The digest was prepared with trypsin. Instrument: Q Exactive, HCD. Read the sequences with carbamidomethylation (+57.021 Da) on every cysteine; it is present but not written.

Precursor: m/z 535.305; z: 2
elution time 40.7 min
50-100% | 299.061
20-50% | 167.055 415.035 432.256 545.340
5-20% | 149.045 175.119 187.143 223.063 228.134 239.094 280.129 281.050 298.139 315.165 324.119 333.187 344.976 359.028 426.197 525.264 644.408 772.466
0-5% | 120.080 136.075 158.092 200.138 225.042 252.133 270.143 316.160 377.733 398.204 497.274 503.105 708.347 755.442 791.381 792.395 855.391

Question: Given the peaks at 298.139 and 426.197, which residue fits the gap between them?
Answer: The spacing comes out at 128.058. That corresponds to glutamine (Q), residue mass 128.059.

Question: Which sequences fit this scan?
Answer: [Gln->pyro-Glu]-QSVQVIVGTR (99%)

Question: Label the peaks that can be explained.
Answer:
  545.340 y5
  432.256 y4
  333.187 y3
  644.408 y6
  426.197 b4
  175.119 y1
  298.139 b3
  525.264 b5
  280.129 b3-H2O
  315.165 internal-SVQ
  772.466 y7
  755.442 y7-NH3
  316.160 y3-NH3
  377.733 y7-H2O^2
  270.143 a3
  497.274 a5
  398.204 a4
  158.092 y1-NH3

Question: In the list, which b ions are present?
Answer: b3, b4 and b5.

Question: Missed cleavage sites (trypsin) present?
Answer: None.

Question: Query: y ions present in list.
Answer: y1, y3, y4, y5, y6 and y7.